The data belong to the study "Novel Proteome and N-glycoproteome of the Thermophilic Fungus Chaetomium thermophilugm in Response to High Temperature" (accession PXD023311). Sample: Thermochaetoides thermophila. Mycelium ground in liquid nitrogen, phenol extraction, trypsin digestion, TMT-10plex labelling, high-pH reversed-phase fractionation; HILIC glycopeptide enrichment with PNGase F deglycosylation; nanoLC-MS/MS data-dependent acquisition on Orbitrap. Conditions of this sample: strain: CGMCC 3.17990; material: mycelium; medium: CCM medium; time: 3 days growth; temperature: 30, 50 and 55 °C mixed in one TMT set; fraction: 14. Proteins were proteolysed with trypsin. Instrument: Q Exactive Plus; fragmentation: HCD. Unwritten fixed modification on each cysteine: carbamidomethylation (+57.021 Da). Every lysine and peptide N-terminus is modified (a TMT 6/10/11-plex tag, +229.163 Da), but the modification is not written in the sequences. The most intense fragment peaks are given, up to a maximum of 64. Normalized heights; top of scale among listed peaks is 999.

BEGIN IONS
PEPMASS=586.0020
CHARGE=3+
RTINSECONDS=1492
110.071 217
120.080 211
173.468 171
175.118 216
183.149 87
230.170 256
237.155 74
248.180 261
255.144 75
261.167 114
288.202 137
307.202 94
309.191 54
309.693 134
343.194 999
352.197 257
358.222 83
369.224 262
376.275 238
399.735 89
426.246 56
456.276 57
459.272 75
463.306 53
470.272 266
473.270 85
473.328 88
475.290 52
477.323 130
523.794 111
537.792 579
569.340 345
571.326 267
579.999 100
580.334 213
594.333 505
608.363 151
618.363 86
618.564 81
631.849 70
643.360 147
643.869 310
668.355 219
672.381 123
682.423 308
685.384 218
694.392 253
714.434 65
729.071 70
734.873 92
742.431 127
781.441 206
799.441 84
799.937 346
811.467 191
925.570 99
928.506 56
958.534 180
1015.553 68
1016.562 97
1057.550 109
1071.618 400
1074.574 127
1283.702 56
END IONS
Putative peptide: SRPDLFEIVTPPR 99%
PTMs: only the fixed ones | Error: -2.3 ppm | From protein: Aromatic-L-amino-acid decarboxylase-like protein (CTHT_0032830, G0S5G0) | Species: Chaetomium thermophilum
Fragment assignments:
  343.194 b4 2+
  537.792 b7 2+
  594.333 b8 2+
  1071.618 y9
  569.340 y5
  643.869 b9 2+
  682.423 y6
  470.272 y4
  369.224 y3
  352.197 y3-NH3
  230.170 tag ion
  694.392 b10 2+
  668.355 b4-NH3
  685.384 b4
  175.118 y1
  120.080 F immonium
  781.441 b5-NH3
  811.467 y7
  958.534 y8
  1074.574 b7
  1057.550 b7-NH3
  579.999 precursor-H2O 3+
  399.735 b5 2+
  473.270 b6 2+
  255.144 y2-NH3
  237.155 b2 2+
  456.276 b2-NH3
  928.506 b6-NH3
  1283.702 y11